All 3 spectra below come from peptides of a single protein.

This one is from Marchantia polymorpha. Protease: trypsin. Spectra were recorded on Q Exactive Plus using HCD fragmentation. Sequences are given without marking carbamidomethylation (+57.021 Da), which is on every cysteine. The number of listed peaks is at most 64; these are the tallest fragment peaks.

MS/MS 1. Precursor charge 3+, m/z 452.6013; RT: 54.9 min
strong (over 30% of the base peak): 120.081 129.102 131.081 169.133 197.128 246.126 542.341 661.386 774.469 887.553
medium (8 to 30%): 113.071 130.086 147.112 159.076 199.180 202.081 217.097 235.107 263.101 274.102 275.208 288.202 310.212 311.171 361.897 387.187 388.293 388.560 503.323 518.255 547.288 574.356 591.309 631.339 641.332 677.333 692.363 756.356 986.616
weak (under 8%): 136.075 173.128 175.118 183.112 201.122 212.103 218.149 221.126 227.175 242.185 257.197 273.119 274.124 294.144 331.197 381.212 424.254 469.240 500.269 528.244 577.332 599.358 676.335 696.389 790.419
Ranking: {"ASNPVLLSADIKK": "99%"}
Peak assignments: 129.102 (y1-H2O), 130.086 (y1-NH3), 131.081 (a2), 147.112 (y1), 159.076 (b2), 257.197 (y2-H2O), 273.119 (b3), 274.102 (int(SAD)), 275.208 (y2), 310.212 (int(PVL)), 311.171 (int(NPV)), 331.197 (y6++), 361.897 (y10+++), 387.187 (int(LSAD)), 388.293 (y3), 424.254 (int(NPVL)), 469.240 (b5), 503.323 (y4), 542.341 (y10++), 574.356 (y5), 599.358 (y11++), 661.386 (y6), 774.469 (y7), 887.553 (y8), 986.616 (y9)

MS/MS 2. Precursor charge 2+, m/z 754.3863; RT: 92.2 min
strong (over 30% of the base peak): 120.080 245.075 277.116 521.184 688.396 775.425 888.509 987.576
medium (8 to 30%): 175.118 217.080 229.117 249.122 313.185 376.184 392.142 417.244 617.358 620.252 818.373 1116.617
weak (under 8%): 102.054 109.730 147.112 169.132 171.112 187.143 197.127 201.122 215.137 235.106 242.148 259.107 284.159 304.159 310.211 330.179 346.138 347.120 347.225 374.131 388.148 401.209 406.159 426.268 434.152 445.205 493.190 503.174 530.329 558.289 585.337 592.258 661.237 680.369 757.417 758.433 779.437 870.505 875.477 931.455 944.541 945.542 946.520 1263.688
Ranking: {"DEFEVLSASILER": "99%"}
Peak assignments: 102.054 (imm(E)), 120.080 (imm(F)), 175.118 (y1), 201.122 (int(LS)), 217.080 (a2), 229.117 (int(EV)), 245.075 (b2), 249.122 (int(EF-CO)), 259.107 (int(EF-H2O)), 277.116 (int(EF)), 304.159 (y2), 374.131 (b3-H2O), 376.184 (int(FEV)), 388.148 (int(EFE-H2O)), 392.142 (b3), 406.159 (int(EFE)), 417.244 (y3), 493.190 (a4), 503.174 (b4-H2O), 521.184 (b4), 530.329 (y4), 592.258 (a5), 617.358 (y5), 620.252 (b5), 688.396 (y6), 757.417 (y7-H2O), 775.425 (y7), 870.505 (y8-H2O), 888.509 (y8), 987.576 (y9), 1116.617 (y10), 1263.688 (y11)

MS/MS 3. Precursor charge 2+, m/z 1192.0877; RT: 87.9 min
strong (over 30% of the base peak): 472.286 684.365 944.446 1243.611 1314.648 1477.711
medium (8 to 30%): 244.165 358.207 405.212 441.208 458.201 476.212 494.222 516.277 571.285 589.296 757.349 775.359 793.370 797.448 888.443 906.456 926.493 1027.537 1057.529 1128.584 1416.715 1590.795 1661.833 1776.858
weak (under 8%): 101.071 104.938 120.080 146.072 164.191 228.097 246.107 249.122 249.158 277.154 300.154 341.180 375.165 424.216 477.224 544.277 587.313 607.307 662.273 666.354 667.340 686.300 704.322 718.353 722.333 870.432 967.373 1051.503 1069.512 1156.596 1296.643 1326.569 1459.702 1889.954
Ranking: {"SGTFTIDALYADTTELPAGTNPK": "99%"}
Peak assignments: 120.080 (imm(F)), 228.097 (b3-H2O), 244.165 (y2), 246.107 (b3), 249.122 (int(TF)), 249.158 (int(LY-CO)), 277.154 (int(LY)), 300.154 (int(IDA)), 341.180 (y3-NH3), 358.207 (y3), 375.165 (b4-H2O), 441.208 (int(PAGTN)), 476.212 (b5-H2O), 494.222 (b5), 516.277 (y5), 587.313 (y6), 589.296 (b6-H2O), 607.307 (b6), 666.354 (y7-H2O), 667.340 (y7-NH3), 684.365 (y7), 704.322 (b7-H2O), 722.333 (b7), 775.359 (b8-H2O), 793.370 (b8), 797.448 (y8), 888.443 (b9-H2O), 906.456 (b9), 926.493 (y9), 1027.537 (y10), 1051.503 (b10-H2O), 1069.512 (b10), 1128.584 (y11), 1243.611 (y12), 1296.643 (y13-H2O), 1314.648 (y13), 1459.702 (y14-H2O), 1477.711 (y14), 1590.795 (y15), 1661.833 (y16), 1776.858 (y17), 1889.954 (y18)

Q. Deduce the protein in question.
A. Uncharacterized protein (AXG93_209s1180, A0A176VHK3).

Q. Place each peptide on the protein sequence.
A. DEFEVLSASILER (301-313), SGTFTIDALYADTTELPAGTNPK (440-462), ASNPVLLSADIKK (757-769).

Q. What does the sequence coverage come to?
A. Out of 842 residues, 49; that is 6%.